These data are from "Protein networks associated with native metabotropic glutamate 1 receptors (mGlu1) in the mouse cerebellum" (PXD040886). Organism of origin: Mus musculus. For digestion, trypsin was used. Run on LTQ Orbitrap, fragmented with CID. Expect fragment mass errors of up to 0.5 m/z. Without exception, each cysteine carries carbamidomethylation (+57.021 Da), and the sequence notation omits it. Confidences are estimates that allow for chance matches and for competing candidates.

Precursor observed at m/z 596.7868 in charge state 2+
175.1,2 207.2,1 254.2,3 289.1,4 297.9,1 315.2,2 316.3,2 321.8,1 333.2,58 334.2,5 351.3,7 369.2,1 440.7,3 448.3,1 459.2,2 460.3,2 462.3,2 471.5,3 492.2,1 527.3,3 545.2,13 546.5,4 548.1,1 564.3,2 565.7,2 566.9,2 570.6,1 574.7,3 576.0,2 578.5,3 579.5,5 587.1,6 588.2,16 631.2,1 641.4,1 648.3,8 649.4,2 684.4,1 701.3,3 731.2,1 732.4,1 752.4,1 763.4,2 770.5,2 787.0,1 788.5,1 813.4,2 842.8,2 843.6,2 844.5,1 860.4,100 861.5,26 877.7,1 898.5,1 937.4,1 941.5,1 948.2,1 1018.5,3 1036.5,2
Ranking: {"YAQERPDTGR": "99%"}
Mods: none
Precursor error: -3.5 ppm
Matched intensity: 68%
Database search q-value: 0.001
Identified fragments:
| m/z | ion |
|---|---|
| 333.2 | y3 |
| 545.2 | y5 |
| 701.3 | y6 |
| 351.3 | y6²⁺ |
| 648.3 | b5 |
| 860.4 | b7 |
| 1018.5 | b9 |
| 315.2 | y3-H2O |
| 527.3 | y5-H2O |
| 813.4 | y7-NH3 |
| 649.4 | b5 iso1 |
| 861.5 | b7 iso1 |